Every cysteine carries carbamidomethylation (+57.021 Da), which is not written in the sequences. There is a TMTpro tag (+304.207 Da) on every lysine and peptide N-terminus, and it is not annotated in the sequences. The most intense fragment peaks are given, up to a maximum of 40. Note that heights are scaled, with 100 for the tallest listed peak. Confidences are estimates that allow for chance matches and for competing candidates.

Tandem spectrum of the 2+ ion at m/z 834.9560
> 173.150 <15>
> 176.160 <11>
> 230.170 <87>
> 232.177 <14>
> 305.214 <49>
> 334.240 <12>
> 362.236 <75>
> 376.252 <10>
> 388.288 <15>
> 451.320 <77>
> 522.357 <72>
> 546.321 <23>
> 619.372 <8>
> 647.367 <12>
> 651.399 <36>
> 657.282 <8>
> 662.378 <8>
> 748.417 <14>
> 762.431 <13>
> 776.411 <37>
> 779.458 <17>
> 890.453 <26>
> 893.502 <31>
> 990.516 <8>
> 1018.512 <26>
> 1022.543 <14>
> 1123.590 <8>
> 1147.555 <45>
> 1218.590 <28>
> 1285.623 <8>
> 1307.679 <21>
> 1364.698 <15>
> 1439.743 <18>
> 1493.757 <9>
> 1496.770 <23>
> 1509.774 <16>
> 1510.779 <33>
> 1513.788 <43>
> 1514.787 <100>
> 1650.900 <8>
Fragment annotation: 451.320 (y1), 522.357 (y2), 651.399 (y3), 779.458 (y4), 893.502 (y5), 1022.543 (y6), 1123.590 (y7), 1307.679 (y9), 362.236 (b1), 546.321 (b3), 647.367 (b4), 776.411 (b5), 890.453 (b6), 1018.512 (b7), 1147.555 (b8), 1218.590 (b9), 762.431 (y4-NH3), 334.240 (a1), 619.372 (a4), 748.417 (a5), 990.516 (a7), 657.282 (internal-PSTENQ), 305.214 (intact tag)
Possible identities:
* GPSTENQEAK (near certain, 99%)
Formula: C58[13C]14H119N15[15N]4O25
Calculated monoisotopic mass: 1667.8976 Da
Bonds covered: 8 of 9
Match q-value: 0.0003
From protein: Golgi-specific brefeldin A-resistance guanine nucleotide exchange factor 1 (GBF1, Q92538)
Location: 1096-1105
Organism: Homo sapiens
Order not fixed by the main ion series: P2-S3

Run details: Sample from Homo sapiens. Digested with trypsin.